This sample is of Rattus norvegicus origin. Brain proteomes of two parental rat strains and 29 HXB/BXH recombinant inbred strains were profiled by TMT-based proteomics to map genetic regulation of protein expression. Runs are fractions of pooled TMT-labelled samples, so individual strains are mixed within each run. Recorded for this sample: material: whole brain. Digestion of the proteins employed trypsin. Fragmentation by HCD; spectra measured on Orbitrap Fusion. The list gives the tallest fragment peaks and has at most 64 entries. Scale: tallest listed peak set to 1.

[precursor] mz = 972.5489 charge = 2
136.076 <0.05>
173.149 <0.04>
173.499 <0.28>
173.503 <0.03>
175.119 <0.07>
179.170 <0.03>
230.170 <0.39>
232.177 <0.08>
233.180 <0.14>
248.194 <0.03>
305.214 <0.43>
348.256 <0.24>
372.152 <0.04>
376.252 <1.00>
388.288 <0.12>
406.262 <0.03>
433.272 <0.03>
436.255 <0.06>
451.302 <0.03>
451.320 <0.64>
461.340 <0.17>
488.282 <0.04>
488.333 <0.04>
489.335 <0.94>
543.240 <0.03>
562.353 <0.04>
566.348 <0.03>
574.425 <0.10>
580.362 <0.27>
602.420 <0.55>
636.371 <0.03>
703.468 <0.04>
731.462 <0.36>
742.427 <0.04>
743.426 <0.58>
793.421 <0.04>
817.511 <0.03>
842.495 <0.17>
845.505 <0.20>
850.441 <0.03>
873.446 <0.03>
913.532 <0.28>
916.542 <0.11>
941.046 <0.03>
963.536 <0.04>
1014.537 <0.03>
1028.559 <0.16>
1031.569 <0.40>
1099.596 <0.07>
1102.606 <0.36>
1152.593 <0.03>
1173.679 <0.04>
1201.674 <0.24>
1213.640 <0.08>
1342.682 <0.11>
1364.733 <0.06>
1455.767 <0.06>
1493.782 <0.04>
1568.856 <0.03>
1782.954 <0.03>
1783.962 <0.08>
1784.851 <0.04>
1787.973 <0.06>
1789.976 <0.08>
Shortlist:
1. (tmtpro)-ALIENADAVYEK(tmtpro) (0.99)
Formula: C75[13C]14H144N16[15N]4O27
Mass error: -1.5 ppm
Intensity explained: 79%
Bonds covered: 11 of 11
Species: Rattus norvegicus
Fragment annotation: 451.320 (y_1); 580.362 (y_2); 743.426 (y_3); 842.495 (y_4); 913.532 (y_5); 1028.559 (y_6); 1099.596 (y_7); 1213.640 (y_8); 1342.682 (y_9); 1455.767 (y_10); 1568.856 (y_11); 376.252 (b_1); 489.335 (b_2); 602.420 (b_3); 731.462 (b_4); 845.505 (b_5); 916.542 (b_6); 1031.569 (b_7); 1102.606 (b_8); 1201.674 (b_9); 1364.733 (b_10); 1493.782 (b_11); 562.353 (y_2-H2O); 1014.537 (b_7-NH3); 348.256 (a_1); 461.340 (a_2); 574.425 (a_3); 703.468 (a_4); 817.511 (a_5); 1173.679 (a_9); 372.152 (internal NADA); 136.076 (imm. Y); 305.214 (tag ion)